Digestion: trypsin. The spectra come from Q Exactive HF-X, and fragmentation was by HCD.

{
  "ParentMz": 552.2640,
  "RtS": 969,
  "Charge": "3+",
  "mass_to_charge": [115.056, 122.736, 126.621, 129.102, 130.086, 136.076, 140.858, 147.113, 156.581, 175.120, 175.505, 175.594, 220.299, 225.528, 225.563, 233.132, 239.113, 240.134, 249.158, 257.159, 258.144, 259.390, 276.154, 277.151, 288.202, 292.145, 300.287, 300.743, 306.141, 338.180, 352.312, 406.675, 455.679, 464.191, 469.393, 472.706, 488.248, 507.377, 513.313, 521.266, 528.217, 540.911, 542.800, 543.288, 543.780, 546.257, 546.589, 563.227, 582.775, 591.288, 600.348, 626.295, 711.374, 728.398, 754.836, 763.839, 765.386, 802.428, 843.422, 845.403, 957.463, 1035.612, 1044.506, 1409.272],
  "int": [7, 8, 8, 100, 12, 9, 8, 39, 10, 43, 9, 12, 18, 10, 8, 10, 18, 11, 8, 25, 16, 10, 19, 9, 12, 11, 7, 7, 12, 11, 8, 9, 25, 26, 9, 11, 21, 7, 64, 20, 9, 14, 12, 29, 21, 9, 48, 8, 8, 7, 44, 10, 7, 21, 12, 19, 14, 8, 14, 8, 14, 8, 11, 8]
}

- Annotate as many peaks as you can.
  175.12 y1+
240.13 b2-H2O+
257.16 y4++
258.14 b2+
288.20 y2+
306.14 b5++
406.68 b7++
455.68 b8-NH3++
464.19 b8++
513.31 y4+
528.22 b9++
546.26 precursor-H2O+++
546.59 precursor-NH3+++
563.23 b10-NH3++
582.78 y10-NH3++
591.29 y10++
600.35 y5+
626.30 y11-NH3++
711.37 y6-NH3+
728.40 y6+
754.84 y13-H2O++
763.84 y13++
843.42 y7+
957.46 y8+
1044.51 y9+

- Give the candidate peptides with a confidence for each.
  KEESHSNDQSPQIR
Probability correct: 99%

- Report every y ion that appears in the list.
  y1, y2, y4, y5, y6, y7, y8, y9, y10 and y13.

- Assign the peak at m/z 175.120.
  m/z 175.120 is labelled y1+, which refers to the last residue (R), charge 1+.

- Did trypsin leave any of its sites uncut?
  Yes; the enzyme missed 1, after K1.